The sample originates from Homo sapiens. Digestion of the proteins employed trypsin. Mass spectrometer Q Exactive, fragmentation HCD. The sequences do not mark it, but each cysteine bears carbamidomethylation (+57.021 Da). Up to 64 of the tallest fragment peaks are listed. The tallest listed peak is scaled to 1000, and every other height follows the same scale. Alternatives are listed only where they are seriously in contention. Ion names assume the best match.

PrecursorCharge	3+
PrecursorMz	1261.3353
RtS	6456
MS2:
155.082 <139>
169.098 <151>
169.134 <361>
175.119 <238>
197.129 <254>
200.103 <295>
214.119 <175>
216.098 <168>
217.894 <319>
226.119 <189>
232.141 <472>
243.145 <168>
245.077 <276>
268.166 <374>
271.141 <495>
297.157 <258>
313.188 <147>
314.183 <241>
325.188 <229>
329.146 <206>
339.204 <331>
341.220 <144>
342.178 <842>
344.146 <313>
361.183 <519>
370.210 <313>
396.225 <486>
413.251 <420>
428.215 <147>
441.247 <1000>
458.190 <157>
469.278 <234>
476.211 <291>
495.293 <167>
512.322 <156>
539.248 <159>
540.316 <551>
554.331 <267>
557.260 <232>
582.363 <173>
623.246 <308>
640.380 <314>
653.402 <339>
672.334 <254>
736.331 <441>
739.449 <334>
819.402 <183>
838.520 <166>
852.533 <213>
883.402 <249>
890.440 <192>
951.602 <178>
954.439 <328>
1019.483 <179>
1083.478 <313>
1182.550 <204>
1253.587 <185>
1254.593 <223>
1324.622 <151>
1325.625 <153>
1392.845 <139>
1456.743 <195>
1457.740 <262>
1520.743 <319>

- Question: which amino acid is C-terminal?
  Arginine, symbol R.

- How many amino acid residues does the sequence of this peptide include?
  37 residues long.

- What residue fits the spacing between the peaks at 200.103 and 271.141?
  The peaks are 71.038 apart, matching alanine (A) with residue mass 71.037.

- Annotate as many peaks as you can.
  - b6, 441.247
- b5, 342.178
- b7, 540.316
- y3, 361.183
- b4, 271.141
- y2, 232.141
- y6, 736.331
- a6, 413.251
- int. PVA, 268.166
- int. PV-CO, 169.134
- b8, 653.402
- int. PVAA, 339.204
- y8, 954.439
- y14, 1520.743
- y9, 1083.478
- int. VDE, 344.146
- y5, 623.246
- b3, 200.103
- y4, 476.211
- int. DE, 245.077
- y14-CH4SO isotope, 1457.740
- y6-CH4SO, 672.334
- int. PV, 197.129
- y7, 883.402
- a5, 314.183
- y1, 175.119
- y11 isotope, 1254.593
- int. GGVD, 329.146
- y10, 1182.550
- y14-CH4SO, 1456.743
- y8-CH4SO, 890.440
- y11, 1253.587
- y7-CH4SO, 819.402
- y9-CH4SO, 1019.483
- int. AAA, 214.119
- int. QS, 216.098
- a4, 243.145
- a7, 512.322
- y12 isotope, 1325.625
- y12, 1324.622
- int. AAAV, 313.188
- int. QVL, 341.220

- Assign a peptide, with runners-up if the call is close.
  1) AGAAAVVLGK[+114.0429]QVLVVGGVDEVQSPVAAVEAFLM[+15.9949]DEGR [0.99]

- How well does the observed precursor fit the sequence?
  The error is +3.2 ppm relative to the theoretical m/z of 1261.3313.